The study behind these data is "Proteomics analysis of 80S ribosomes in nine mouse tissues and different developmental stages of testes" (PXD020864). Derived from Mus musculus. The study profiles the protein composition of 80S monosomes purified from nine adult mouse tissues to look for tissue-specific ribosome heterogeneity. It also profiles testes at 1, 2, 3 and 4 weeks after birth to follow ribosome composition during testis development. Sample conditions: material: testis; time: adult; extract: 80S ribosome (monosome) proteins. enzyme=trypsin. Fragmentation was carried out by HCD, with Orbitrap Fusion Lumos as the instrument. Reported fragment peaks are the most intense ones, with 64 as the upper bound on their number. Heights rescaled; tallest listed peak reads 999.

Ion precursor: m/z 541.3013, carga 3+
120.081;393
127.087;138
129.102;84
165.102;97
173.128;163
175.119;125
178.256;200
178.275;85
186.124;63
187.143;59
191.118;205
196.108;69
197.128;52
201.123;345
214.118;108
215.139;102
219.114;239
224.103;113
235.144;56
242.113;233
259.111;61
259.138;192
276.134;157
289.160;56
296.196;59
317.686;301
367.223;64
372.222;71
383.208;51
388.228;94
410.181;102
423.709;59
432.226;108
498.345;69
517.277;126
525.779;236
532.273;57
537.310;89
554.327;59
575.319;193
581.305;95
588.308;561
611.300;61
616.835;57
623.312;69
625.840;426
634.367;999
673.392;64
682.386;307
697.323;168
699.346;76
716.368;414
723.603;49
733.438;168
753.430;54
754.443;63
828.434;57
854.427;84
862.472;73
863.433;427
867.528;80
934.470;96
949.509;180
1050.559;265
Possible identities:
* SK(+43.01)ITVTSEVPFSKR (confidence 60%)
* (+43.01)-SKITVTSEVPFSKR (confidence 30%)
The site of the modification is ambiguous.
Fragment ions for the first candidate: {"y5": 634.37, "y11^2": 625.84, "imm. F": 120.08, "int. TV": 201.12, "y12^2": 682.39, "y5^2": 317.69, "y9": 1050.56, "y9^2": 525.78, "b2-NH3": 242.11, "y10^2": 575.32, "b2": 259.14, "y8": 949.51, "y6": 733.44, "int. TV-CO": 173.13, "y9-NH3^2": 517.28, "y1": 175.12, "int. IT": 215.14, "y4": 537.31, "y7": 862.47, "b3": 372.22, "b6": 673.39, "y6^2": 367.22, "int. IT-CO": 187.14, "b5-H2O": 554.33, "b11^2": 616.84, "int. VP": 197.13}